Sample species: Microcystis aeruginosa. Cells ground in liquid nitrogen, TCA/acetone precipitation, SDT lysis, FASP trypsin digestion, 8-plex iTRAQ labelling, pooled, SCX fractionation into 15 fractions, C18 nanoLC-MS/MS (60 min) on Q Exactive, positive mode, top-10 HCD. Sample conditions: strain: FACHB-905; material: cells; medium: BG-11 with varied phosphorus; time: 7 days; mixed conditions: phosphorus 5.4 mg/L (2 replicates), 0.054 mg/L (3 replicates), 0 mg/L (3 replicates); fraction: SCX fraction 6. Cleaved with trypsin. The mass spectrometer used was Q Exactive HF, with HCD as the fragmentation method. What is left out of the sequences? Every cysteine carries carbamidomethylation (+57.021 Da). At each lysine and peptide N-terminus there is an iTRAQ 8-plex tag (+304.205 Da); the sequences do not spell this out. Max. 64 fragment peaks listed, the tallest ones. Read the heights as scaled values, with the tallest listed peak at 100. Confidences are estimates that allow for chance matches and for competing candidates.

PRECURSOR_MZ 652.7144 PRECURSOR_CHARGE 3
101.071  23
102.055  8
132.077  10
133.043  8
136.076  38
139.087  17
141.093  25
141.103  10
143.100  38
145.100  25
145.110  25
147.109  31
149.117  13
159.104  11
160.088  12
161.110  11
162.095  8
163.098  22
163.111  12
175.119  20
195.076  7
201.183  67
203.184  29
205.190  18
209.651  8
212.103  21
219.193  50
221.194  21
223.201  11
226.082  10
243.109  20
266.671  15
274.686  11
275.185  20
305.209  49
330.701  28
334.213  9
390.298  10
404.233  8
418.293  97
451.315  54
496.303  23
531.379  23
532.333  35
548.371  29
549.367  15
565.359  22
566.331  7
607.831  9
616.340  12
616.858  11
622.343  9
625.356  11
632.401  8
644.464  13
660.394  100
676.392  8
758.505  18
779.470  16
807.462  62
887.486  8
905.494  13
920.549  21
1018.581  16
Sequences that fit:
1. INQFILETQNK [99%]
Molecular formula: C74[13C]14H146N22[15N]2O25
Precursor mass error: -4.5 ppm
Bonds covered: 7 of 10
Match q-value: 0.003
Protein's organism: Microcystis aeruginosa
Measured neutral mass: 1955.121 Da
Residues whose order the peaks leave open: L6-Q9
Peak annotations:
101.071  23 imm Q
102.055  8 imm E
132.077  10 ?
133.043  8 ?
136.076  38 ?
139.087  17 ?
141.093  25 ?
141.103  10 ?
143.100  38 ?
145.100  25 ?
145.110  25 ?
147.109  31 ?
149.117  13 ?
159.104  11 ?
160.088  12 ?
161.110  11 ?
162.095  8 ?
163.098  22 ?
163.111  12 ?
175.119  20 ?
195.076  7 ?
201.183  67 ?
203.184  29 ?
205.190  18 ?
209.651  8 ?
212.103  21 ?
219.193  50 ?
221.194  21 ?
223.201  11 ?
226.082  10 ?
243.109  20 ?
266.671  15 ?
274.686  11 ?
275.185  20 ?
305.209  49 cleaved tag
330.701  28 ?
334.213  9 ?
390.298  10 a1
404.233  8 ?
418.293  97 b1
451.315  54 y1
496.303  23 ?
531.379  23 ?
532.333  35 b2
548.371  29 ?
549.367  15 ?
565.359  22 y2
566.331  7 y7-H2O(2+)
607.831  9 ?
616.340  12 ?
616.858  11 ?
622.343  9 ?
625.356  11 ?
632.401  8 a3
644.464  13 ?
660.394  100 b3
676.392  8 y3-NH3
758.505  18 ?
779.470  16 a4
807.462  62 b4
887.486  8 ?
905.494  13 y5-H2O
920.549  21 b5
1018.581  16 y6-H2O